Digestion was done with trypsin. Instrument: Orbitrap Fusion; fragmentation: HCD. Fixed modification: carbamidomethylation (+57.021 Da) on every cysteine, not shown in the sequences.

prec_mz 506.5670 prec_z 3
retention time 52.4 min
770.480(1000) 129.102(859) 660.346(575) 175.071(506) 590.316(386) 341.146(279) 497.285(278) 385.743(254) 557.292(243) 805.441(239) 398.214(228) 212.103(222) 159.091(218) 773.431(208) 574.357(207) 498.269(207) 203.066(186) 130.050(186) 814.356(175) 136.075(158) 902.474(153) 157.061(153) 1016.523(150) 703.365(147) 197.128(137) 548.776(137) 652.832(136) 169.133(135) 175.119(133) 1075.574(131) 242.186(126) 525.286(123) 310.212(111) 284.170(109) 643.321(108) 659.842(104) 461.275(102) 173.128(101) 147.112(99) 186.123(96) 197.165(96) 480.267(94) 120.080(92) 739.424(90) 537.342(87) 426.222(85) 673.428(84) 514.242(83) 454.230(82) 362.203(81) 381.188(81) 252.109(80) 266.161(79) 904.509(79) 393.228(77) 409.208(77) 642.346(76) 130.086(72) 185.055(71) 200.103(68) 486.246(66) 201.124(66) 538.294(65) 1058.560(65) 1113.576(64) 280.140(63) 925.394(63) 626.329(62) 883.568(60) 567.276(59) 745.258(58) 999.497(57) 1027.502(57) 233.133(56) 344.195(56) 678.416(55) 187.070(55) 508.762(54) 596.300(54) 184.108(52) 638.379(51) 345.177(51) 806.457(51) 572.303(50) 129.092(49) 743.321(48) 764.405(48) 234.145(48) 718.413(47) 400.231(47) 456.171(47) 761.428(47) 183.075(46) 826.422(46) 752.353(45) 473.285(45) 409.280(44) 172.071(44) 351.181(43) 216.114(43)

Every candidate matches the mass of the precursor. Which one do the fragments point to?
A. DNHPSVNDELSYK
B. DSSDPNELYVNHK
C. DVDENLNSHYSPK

Chosen: B (DSSDPNELYVNHK). Matched b and y ions stand at 1 for A, 13 for B and 1 for C.

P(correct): 0.99
Annotated peaks:
129.102  y(1)-H2O
130.086  y(1)-NH3
136.075  imm Y
147.112  y(1)
175.071  a(2)
185.055  b(2)-H2O
203.066  b(2)
266.161  y(2)-H2O
284.170  y(2)
341.146  internal PNE
351.181  internal VNH
381.188  y(3)-NH3
398.214  y(3)
454.230  internal PNEL
456.171  internal DPNE
497.285  y(4)
508.762  y(8)(2+)
514.242  internal YVNH
548.776  y(9)-NH3(2+)
557.292  y(9)(2+)
643.321  y(5)-NH3
660.346  y(5)
745.258  b(7)
773.431  y(6)
902.474  y(7)
999.497  y(8)-NH3
1016.523  y(8)
1113.576  y(9)